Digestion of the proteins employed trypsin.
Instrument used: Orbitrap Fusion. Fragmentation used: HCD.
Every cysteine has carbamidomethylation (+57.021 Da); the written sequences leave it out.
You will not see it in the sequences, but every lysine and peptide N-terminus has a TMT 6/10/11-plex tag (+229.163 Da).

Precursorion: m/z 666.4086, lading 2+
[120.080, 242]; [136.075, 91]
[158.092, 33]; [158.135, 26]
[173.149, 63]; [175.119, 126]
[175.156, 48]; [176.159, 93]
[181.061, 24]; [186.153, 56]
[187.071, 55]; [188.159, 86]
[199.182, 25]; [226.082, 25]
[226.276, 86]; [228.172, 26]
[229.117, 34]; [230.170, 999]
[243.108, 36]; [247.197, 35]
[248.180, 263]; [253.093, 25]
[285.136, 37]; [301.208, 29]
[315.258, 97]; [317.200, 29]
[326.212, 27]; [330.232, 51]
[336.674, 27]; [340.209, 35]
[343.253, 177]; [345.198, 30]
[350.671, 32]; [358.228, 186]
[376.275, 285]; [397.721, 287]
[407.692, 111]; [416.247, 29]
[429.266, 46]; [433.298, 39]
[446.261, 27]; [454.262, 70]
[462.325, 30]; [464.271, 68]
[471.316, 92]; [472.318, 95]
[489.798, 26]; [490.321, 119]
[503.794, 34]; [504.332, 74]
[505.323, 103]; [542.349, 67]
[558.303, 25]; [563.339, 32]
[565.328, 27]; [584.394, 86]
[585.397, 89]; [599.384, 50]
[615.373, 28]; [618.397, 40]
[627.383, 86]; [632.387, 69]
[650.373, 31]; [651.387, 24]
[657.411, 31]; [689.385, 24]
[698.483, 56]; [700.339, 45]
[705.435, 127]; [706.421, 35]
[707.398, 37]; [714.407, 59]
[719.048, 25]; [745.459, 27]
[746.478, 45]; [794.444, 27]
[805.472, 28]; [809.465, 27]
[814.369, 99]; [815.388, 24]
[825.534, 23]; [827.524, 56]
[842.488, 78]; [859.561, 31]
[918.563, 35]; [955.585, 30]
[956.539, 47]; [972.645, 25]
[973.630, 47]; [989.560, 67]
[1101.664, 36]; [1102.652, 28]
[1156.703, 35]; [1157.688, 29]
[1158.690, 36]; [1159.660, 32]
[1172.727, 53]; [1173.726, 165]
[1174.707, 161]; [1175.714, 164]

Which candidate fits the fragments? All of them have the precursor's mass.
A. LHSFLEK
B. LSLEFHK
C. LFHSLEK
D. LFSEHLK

The answer is C.

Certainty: high, 99%
Peak assignments: 376.275 -> y1; 505.323 -> y2; 618.397 -> y3; 705.435 -> y4; 842.488 -> y5; 989.560 -> y6; 343.253 -> b1; 490.321 -> b2; 627.383 -> b3; 714.407 -> b4; 956.539 -> b6; 472.318 -> b2-H2O; 315.258 -> a1; 462.325 -> a2; 599.384 -> a3; 657.411 -> parent-H2O²⁺; 120.080 -> immonium F; 230.170 -> cleaved tag